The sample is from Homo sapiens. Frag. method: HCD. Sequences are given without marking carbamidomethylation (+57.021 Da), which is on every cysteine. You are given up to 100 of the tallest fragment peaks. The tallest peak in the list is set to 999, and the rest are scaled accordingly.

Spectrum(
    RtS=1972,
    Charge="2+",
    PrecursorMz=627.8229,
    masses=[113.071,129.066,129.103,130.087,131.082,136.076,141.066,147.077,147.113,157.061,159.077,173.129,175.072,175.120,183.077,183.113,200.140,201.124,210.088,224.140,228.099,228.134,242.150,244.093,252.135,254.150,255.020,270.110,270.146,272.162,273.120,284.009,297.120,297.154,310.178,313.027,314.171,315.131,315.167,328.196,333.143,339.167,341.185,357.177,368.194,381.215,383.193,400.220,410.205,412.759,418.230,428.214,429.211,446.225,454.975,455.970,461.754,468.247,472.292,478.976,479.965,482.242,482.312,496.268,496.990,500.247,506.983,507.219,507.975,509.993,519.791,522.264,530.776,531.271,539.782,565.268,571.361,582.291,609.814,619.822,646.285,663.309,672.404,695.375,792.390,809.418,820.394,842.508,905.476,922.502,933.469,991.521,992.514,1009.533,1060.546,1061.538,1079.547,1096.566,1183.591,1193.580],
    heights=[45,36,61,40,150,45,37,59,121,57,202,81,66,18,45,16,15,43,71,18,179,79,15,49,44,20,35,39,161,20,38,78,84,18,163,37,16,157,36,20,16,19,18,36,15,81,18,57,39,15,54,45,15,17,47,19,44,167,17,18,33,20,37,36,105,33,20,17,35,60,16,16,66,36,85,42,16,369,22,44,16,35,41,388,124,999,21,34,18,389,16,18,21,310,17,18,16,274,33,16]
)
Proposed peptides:
1) ASSSLNLNSAYK (99%)
Modifications: none
Molecular formula: C53H87N15O20
Intensity explained: 73%
Backbone bonds with an ion: 11 of 11
Protein match: Nocturnin (NOCT, Q9UK39)
Position in protein: 338-349
Species: Homo sapiens
Precursor neutral mass: 1253.631 Da
Order taken from the database: none
Assignments: 147.113: y1 +K, 310.178: y2 +Y, 381.215: y3 +A, 468.247: y4 +S, 582.291: y5 +N, 695.375: y6 +L, 809.418: y7 +N, 922.502: y8 +L, 461.754: y8^2, 1009.533: y9 +S, 1096.566: y10 +S, 1183.591: y11 +S, 159.077: b2 +AS, 333.143: b4 +SS, 446.225: b5 +L, 129.103: y1-H2O, 130.087: y1-NH3, 565.268: y5-NH3, 792.390: y7-NH3, 905.476: y8-NH3, 991.521: y9-H2O, 992.514: y9-NH3, 496.268: y9-H2O^2, 1079.547: y10-NH3, 539.782: y10-H2O^2, 141.066: b2-H2O, 228.099: b3-H2O, 315.131: b4-H2O, 428.214: b5-H2O, 131.082: a2, 418.230: a5, 147.077: int SS-CO, 157.061: int SS-H2O, 173.129: int SL-CO, 175.072: int SS, 183.113: int SL-H2O, 200.140: int LN-CO, 201.124: int SL, 228.134: int LN, 273.120: int NSA, 297.154: int SLN-H2O, 315.167: int SLN, 429.211: int NLNS, 136.076: imm Y